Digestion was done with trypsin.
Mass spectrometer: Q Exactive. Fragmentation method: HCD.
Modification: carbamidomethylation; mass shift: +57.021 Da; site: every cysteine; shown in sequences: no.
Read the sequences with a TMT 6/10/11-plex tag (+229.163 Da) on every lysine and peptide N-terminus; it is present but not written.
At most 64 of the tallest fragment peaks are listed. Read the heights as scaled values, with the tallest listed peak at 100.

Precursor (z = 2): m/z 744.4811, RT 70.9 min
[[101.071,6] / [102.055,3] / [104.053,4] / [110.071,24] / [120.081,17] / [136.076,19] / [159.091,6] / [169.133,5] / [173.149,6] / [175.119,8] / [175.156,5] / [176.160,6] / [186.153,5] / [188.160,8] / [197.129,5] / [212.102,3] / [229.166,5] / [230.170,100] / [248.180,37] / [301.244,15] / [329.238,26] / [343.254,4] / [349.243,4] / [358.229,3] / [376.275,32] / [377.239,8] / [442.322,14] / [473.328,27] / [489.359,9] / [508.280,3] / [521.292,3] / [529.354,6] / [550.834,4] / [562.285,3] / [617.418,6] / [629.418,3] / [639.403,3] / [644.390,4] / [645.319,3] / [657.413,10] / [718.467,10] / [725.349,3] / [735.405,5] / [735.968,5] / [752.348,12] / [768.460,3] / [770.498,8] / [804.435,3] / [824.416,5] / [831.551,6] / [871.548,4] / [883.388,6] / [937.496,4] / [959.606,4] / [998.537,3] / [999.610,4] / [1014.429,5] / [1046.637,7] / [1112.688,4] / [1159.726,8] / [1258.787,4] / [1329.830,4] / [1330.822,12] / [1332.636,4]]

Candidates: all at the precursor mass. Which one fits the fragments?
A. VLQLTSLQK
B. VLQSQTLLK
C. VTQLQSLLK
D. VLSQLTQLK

D. How many b and y ions match? 8 for A, 10 for B, 6 for C and 16 for D.

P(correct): 0.99
Labelled peaks: 101.071 (Imm-Q); 230.170 (intact tag); 301.244 (a1+); 329.238 (b1+); 376.275 (y1+); 442.322 (b2+); 489.359 (y2+); 529.354 (b3+); 617.418 (y3+); 629.418 (a4+); 639.403 (b4-H2O+); 657.413 (b4+); 718.467 (y4+); 735.968 (p-NH3++); 770.498 (b5+); 831.551 (y5+); 871.548 (b6+); 959.606 (y6+); 999.610 (b7+); 1046.637 (y7+); 1112.688 (b8+); 1159.726 (y8+)